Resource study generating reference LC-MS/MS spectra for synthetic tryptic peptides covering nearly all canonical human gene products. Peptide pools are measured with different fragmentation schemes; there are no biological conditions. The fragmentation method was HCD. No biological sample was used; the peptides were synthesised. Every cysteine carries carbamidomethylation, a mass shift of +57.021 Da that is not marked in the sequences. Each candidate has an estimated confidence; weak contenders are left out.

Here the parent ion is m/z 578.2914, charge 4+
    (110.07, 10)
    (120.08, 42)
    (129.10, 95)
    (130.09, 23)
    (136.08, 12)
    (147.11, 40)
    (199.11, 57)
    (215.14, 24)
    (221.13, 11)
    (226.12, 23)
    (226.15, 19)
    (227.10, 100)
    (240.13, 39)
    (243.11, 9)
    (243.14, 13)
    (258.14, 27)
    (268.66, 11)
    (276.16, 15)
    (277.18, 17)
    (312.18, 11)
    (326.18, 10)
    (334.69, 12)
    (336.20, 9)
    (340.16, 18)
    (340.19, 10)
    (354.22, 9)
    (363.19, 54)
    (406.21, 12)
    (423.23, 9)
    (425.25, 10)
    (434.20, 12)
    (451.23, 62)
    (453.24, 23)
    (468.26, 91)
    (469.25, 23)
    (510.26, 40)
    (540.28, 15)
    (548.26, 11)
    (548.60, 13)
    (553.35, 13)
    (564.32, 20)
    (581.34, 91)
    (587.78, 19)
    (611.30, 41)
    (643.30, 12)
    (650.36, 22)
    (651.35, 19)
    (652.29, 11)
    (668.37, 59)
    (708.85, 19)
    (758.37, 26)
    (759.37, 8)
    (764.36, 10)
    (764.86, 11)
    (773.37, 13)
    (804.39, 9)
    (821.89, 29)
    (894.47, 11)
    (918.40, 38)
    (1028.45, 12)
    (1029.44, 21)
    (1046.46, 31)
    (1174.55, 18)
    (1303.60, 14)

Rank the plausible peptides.
KPQNLSPEIEKQCFTFSEK, 99%

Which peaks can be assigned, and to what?
y1+ = 147.11; y2+ = 276.16; y3+ = 363.19; y4+ = 510.26; y5+ = 611.30; y6+ = 758.37; y7+ = 918.40; y8+ = 1046.46; y9+ = 1174.55; y9++ = 587.78; y10+ = 1303.60; y11++ = 708.85; y12++ = 773.37; y13++ = 821.89; y13+++ = 548.26; b2+ = 226.15; b3+ = 354.22; b4+ = 468.26; b5+ = 581.34; b6+ = 668.37; b6++ = 334.69; b8+ = 894.47; y1-H2O+ = 129.10; y1-NH3+ = 130.09; y2-H2O+ = 258.14; y8-H2O+ = 1028.45; y8-NH3+ = 1029.44; y10-H2O++ = 643.30; y12-H2O++ = 764.36; y12-NH3++ = 764.86; b3-H2O+ = 336.20; b4-NH3+ = 451.23; b4-NH3++ = 226.12; b5-NH3+ = 564.32; b6-H2O+ = 650.36; b6-NH3++ = 326.18; a5+ = 553.35; int PE-CO = 199.11; int PE = 227.10; int QN = 243.11; int PQN = 340.16; int PQNL = 453.24; int PQNLS = 540.28; Imm-F = 120.08; y13+++ iso1 = 548.60

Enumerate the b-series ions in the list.
b2, b3, b4, b5, b6 and b8.

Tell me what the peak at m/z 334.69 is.
Ion b6++ is the peak at m/z 334.69: the first 6 residues (KPQNLS), charge 2+.